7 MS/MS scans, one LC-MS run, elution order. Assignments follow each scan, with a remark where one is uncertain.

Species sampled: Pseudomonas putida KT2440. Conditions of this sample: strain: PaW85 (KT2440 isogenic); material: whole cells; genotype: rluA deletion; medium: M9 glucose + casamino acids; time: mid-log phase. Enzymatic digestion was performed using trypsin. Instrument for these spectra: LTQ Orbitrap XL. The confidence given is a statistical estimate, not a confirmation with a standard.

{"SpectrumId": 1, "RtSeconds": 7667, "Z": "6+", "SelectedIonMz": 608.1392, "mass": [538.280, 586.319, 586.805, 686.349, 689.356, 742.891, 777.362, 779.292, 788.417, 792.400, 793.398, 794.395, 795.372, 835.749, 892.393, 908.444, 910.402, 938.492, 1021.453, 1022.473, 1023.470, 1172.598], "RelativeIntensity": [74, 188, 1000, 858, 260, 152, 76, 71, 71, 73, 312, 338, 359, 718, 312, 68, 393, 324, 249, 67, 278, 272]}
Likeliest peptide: LDGGGGHAGTSILPEHIKDDGELGAAPHSFSTAGAAVK with an M+3 precursor
Match confidence: possible
Neutral mass: 3642.792 Da (M+3 peak)
Assignments: [(538.280, "y11++"), (586.805, "y12++"), (686.349, "y15++"), (742.891, "y16++"), (835.749, "y25+++"), (892.393, "b11-H2O"), (910.402, "b11"), (938.492, "y10"), (1023.470, "b12"), (1172.598, "y12")]

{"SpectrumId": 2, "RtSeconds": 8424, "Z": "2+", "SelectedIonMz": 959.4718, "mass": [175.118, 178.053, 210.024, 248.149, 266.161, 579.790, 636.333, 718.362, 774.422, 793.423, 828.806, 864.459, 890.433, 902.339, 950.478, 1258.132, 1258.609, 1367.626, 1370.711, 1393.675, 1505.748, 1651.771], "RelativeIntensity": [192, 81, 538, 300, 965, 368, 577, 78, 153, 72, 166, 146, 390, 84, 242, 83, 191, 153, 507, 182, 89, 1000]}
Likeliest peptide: HKEESAEELAGFTEALR with an M+1 precursor
Match confidence: probable
Calculated mass: 1915.9276 Da
Neutral mass: 1916.929 Da (M+1 peak)
Assignments: [(175.118, "y1"), (248.149, "b2-H2O"), (266.161, "b2"), (793.423, "y7"), (864.459, "y8"), (890.433, "y16++"), (1393.675, "y13"), (1651.771, "y15")]

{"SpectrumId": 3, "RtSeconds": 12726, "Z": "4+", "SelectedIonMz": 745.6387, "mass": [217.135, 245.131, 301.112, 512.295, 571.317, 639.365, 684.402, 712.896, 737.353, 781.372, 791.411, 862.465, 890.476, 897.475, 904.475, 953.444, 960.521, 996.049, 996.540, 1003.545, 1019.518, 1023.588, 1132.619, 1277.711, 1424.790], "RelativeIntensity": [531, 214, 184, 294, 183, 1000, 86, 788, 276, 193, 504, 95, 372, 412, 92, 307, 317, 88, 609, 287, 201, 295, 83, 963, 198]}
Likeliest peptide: TIHAGEQFSVADNAIFPAIVTASSFTKR with an M+1 precursor
Match confidence: possible
Alternatives: TIHAGEQFSVADN(deam)AIFPAIVTASSFTKR [unlikely]
Neutral mass: 2978.526 Da (M+1 peak)
Assignments (top candidate): [(301.112, "internal ADN"), (639.365, "y12++"), (712.896, "y13++"), (737.353, "b7"), (897.475, "y8"), (953.444, "b9-H2O"), (996.540, "y9"), (1277.711, "y12"), (1424.790, "y13")]

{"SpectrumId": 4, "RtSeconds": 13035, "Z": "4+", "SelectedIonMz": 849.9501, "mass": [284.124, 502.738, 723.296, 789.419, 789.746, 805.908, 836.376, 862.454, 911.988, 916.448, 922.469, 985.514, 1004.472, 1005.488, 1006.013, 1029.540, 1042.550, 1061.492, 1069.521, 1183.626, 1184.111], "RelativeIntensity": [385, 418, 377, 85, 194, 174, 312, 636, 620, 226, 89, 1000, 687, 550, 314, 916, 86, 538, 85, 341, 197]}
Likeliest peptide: SLGGIKDMGGLPDALFVIDVDHERIAITEANK with an M+2 precursor
Match confidence: possible
Neutral mass: 3395.771 Da (M+2 peak)
Assignments: [(284.124, "internal PDA"), (789.419, "y21+++"), (805.908, "y14++"), (862.454, "y15++"), (911.988, "y16++"), (916.448, "b10"), (985.514, "y17++"), (1029.540, "b11"), (1183.626, "y21++")]

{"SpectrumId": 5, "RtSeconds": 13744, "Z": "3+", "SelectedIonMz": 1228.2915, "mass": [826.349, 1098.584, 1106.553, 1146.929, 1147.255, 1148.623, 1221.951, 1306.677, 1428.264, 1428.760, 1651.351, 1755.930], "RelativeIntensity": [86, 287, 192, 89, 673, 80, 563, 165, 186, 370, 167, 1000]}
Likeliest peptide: NQHGFQNPTGPVIRDVTIGETITVSELANQMSVK with an M+2 precursor
Match confidence: possible
Neutral mass: 3681.853 Da (M+2 peak)
Assignments: [(826.349, "b7"), (1106.553, "y10"), (1146.929, "y32+++"), (1147.255, "y32+++ iso1"), (1221.951, "precursor-NH3+++"), (1306.677, "y12"), (1428.264, "y27++"), (1428.760, "y27++ iso1"), (1651.351, "y31++")]

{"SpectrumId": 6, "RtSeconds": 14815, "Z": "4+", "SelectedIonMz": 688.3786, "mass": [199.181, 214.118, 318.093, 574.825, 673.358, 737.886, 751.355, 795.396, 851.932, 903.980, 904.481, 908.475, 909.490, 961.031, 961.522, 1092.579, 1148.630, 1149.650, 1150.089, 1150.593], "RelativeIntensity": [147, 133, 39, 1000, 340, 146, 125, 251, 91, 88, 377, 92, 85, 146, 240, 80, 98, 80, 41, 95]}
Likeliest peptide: ALAPEPQLLLLDEPFSNLDVELRR with an M+2 precursor
Match confidence: possible
Neutral mass: 2749.485 Da (M+2 peak)
Assignments: [(673.358, "y11++"), (737.886, "y12++"), (795.396, "y13++"), (851.932, "y14++"), (908.475, "y15++")]

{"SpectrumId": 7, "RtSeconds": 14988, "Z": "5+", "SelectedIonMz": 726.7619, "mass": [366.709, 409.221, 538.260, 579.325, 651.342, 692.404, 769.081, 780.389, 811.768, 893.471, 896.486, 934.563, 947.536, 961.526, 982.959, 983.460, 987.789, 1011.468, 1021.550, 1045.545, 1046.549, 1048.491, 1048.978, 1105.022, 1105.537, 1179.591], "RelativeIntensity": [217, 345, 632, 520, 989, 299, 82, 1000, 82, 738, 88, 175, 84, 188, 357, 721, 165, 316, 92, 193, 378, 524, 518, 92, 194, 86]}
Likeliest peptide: IENPHLWDAAMKEEATQMILQGTQLEIEYAR with an M+1 precursor
Match confidence: probable
Calculated mass: 3627.7702 Da
Neutral mass: 3628.773 Da (M+1 peak)
Assignments: [(409.221, "y3"), (538.260, "y4"), (651.342, "y5"), (780.389, "y6"), (893.471, "y7"), (982.959, "b17++"), (983.460, "b17++ iso1"), (1048.491, "b18++"), (1105.022, "b19++"), (1105.537, "y9-NH3"), (1179.591, "y10")]